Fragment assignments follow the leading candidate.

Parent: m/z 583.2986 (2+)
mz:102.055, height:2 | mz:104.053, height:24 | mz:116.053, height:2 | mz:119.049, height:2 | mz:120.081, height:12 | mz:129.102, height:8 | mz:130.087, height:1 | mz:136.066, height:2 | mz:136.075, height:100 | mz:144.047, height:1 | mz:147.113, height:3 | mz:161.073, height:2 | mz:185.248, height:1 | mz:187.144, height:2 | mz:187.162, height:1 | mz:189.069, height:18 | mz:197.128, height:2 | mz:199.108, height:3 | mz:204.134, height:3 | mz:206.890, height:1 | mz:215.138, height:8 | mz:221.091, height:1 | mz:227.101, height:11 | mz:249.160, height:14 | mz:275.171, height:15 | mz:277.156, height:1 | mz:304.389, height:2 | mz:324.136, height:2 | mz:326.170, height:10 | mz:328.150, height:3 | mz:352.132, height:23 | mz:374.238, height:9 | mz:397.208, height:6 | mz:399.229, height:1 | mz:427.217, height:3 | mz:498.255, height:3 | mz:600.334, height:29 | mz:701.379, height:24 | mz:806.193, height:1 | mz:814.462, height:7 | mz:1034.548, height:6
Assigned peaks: [(102.055, "immonium E"), (104.053, "immonium M"), (129.102, "y1-H2O"), (130.087, "y1-NH3"), (136.075, "immonium Y"), (147.113, "y1"), (161.073, "a2"), (187.144, "int IT-CO"), (189.069, "b2"), (197.128, "int IT-H2O"), (199.108, "int TP"), (204.134, "y2"), (215.138, "int IT"), (221.091, "int GY"), (227.101, "int PE"), (249.160, "int YI-CO"), (275.171, "y3"), (277.156, "int YI"), (324.136, "a3"), (326.170, "int PEV"), (328.150, "int TPE"), (352.132, "b3"), (374.238, "y4"), (397.208, "int PEVA"), (399.229, "y8-NH3^2"), (427.217, "int TPEV"), (600.334, "y6"), (701.379, "y7"), (814.462, "y8"), (1034.548, "y10")]
Peptide matches:
#1 MGYITPEVAGK, confident, 99%
Formula: C52H84N12O16S; Theoretical neutral mass: 1164.5849 Da; Precursor error: -1.9 ppm; Share of listed intensity explained: 92%; Cleavages seen: 9 of 10; Cleavage: one end was not made by the enzyme; Residues the ladder does not order: P6-E7

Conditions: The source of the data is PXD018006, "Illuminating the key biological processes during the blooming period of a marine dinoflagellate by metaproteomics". Species of origin: Prorocentrum donghaiense. Experimental condition: material: cells (field phytoplankton); setting: coastal sea, dinoflagellate bloom area; extract: tryptic peptides, high-pH reversed-phase fraction. Digested with trypsin. Mass spectrometer: Q Exactive HF. Fragmentation method: HCD.